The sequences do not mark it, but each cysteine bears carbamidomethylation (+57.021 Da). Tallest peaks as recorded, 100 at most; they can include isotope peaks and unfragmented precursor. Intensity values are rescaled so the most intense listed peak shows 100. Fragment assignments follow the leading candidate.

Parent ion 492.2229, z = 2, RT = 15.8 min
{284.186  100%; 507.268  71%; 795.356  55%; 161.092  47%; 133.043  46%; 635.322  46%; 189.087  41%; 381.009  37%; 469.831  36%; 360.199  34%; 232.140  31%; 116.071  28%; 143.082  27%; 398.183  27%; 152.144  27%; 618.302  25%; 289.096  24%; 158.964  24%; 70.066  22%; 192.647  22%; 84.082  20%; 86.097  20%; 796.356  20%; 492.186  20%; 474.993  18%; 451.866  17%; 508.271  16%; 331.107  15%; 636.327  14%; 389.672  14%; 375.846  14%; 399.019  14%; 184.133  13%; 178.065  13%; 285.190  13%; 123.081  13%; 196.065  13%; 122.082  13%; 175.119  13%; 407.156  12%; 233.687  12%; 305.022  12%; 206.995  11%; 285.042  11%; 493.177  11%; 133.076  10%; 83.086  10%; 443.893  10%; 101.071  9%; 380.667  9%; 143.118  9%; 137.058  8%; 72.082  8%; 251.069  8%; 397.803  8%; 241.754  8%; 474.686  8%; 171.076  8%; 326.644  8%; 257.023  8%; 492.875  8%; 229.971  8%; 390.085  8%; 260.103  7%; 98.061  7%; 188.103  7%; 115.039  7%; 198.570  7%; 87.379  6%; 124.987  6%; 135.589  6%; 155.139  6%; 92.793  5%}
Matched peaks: 175.12: y1; 232.14: y2; 360.20: y3; 507.27: y4; 635.32: y5; 795.36: y6; 398.18: y6²⁺; 189.09: b2; 618.30: y5-NH3; 389.67: y6-NH3²⁺; 171.08: b2-H2O; 331.11: b3-H2O; 161.09: a2; 101.07: immonium Q; 133.04: immonium C(cam); 508.27: y4 M+1; 636.33: y5 M+1; 796.36: y6 M+1
Top hit: STCQFQGR 0.99
Elemental formula: C39H62N14O14S
Precursor mass error: +2.2 ppm
Intensity explained: 39%
Protein match: Protein kinase C-binding protein NELL2 (Nell2, Q61220)

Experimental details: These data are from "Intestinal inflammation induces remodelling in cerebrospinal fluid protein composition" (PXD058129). The specimen is from Mus musculus. Digested with trypsin. Spectra from Q Exactive.